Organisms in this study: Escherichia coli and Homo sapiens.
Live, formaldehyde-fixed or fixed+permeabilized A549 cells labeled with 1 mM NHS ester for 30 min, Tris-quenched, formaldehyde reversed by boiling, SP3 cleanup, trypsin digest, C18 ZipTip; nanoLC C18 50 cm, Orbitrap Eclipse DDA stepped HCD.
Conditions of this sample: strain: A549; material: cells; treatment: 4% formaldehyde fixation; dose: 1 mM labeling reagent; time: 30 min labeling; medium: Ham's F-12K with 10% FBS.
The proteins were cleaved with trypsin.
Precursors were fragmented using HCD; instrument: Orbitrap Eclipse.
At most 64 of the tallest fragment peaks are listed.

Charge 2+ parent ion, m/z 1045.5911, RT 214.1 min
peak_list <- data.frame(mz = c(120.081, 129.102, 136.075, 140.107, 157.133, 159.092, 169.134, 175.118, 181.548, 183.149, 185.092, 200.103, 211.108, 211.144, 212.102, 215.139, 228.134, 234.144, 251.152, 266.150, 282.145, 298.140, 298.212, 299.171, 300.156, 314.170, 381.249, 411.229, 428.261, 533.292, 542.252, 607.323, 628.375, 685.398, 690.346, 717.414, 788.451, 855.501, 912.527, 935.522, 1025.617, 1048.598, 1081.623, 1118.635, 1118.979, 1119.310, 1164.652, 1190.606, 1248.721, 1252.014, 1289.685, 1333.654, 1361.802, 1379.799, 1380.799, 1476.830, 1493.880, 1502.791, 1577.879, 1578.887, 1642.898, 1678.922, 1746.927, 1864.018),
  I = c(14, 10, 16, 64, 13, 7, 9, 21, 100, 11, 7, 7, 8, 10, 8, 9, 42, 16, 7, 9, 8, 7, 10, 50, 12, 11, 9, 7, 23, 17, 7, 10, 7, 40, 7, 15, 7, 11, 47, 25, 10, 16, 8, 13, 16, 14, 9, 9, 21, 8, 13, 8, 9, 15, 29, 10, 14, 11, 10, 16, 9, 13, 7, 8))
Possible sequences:
#1 VQALTTDISLIFAALK(+56.03)DSK | high
Mods: propionylation on K16 | Chemical formula: C95H160N22O30 | Calculated monoisotopic mass: 2089.1671 Da | Bond coverage: 13 of 18 | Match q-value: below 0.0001 | Protein: La-related protein 1 (LARP1, Q6PKG0) | Order taken from the database: V1-Q2, S9-L10, A14-L15, K16-D17, S18-K19
Annotation: {"299.17": "b3", "228.13": "b2", "935.52": "y8", "1248.72": "y11", "533.29": "y4", "234.14": "y2", "1048.60": "y9", "1578.89": "y14 iso1", "717.41": "y6", "120.08": "Imm-F", "1678.92": "y15", "1577.88": "y14", "1476.83": "y13", "129.10": "y1-H2O", "1361.80": "y12", "282.15": "b3-NH3", "211.11": "b2-NH3", "788.45": "y7"}